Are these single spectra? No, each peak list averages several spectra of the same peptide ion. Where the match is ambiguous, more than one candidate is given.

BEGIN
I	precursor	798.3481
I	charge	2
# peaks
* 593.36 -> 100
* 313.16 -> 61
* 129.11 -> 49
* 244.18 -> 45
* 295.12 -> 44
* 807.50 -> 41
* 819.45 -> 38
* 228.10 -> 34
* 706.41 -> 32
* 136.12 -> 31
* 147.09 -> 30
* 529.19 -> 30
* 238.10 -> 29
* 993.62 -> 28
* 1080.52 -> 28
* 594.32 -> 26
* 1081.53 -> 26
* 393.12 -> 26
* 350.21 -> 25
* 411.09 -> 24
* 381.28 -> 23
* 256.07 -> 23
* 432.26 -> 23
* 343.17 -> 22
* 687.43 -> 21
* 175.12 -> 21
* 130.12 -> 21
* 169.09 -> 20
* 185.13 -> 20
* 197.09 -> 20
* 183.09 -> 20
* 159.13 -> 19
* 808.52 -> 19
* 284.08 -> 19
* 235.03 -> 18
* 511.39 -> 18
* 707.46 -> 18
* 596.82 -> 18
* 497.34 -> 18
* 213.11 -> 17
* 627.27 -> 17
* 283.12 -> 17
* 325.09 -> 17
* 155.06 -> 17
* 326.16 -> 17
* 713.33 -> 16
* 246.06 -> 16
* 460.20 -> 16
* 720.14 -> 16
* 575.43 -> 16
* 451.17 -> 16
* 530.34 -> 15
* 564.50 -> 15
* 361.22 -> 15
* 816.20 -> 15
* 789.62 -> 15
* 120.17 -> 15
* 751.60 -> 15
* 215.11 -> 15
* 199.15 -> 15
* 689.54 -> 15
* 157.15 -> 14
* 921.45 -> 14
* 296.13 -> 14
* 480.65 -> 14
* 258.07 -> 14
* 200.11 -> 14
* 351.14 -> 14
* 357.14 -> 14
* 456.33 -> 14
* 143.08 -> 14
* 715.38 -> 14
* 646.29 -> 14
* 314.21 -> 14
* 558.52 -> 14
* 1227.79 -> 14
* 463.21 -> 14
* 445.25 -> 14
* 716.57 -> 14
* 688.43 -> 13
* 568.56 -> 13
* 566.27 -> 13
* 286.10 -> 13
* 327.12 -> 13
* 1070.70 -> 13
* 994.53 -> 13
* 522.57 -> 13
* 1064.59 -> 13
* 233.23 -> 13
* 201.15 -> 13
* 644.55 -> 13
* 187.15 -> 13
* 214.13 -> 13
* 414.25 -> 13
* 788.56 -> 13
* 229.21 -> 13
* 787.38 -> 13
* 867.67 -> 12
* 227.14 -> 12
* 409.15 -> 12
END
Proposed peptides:
#1 GSS[Phospho]GFSWTLPDHPK [weak, 50%]
#2 GS[Phospho]SGFSWTLPDHPK [weak, 45%]
Too few site-determining ions to place the modification firmly.
Assignments for the first candidate:
- 147.09: y1
- 244.18: y2
- 381.28: y3
- 593.36: y5
- 706.41: y6
- 807.50: y7
- 993.62: y8
- 497.34: y8^2+
- 1080.52: y9
- 1227.79: y10
- 129.11: y1-18
- 227.14: y2-17
- 284.08: a3
- 789.62: parent-18^2+
- 120.17: immonium F
- 159.13: immonium W
- 594.32: y5 M+1
- 707.46: y6 M+1
- 808.52: y7 M+1
- 994.53: y8 M+1

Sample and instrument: Taxonomy: Zea mays. Fragmented using HCD. Fragments were measured at unit resolution, so match them within 0.5 m/z.